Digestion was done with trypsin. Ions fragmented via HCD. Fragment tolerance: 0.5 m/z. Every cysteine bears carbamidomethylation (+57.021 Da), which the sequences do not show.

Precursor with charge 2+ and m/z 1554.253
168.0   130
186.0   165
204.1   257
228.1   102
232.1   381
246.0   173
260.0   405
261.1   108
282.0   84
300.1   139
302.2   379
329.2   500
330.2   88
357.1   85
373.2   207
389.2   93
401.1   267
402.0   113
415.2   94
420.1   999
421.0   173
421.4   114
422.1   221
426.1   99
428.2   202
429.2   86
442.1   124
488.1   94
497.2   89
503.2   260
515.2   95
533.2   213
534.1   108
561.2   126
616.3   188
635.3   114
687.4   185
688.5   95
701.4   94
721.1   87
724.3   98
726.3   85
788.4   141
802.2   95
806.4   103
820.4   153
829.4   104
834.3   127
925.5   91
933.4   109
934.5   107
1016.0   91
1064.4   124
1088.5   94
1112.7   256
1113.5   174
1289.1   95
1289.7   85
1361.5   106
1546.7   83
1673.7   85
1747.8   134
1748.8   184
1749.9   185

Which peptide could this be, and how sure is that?
CVCLPGFVPSDKPNYCTPLNTALNLEK, very strong, 99%

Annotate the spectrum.
232.1 a2, 260.0 b2, 389.2 y3, 420.1 b3, 421.0 b3 13C, 503.2 y4, 515.2 b4-18, 533.2 b4, 616.3 y5, 687.4 y6, 688.5 y6 13C, 788.4 y7, 806.4 a7, 834.3 b7, 933.4 b8, 1112.7 y10, 1113.5 y10 13C, 1747.8 y15

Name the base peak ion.
The peak at m/z 420.1 comes from b3, that is, the first 3 residues (CVC), charge 1+.

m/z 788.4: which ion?
You are looking at y7 at m/z 788.4, which corresponds to the last 7 residues (TALNLEK), charge 1+.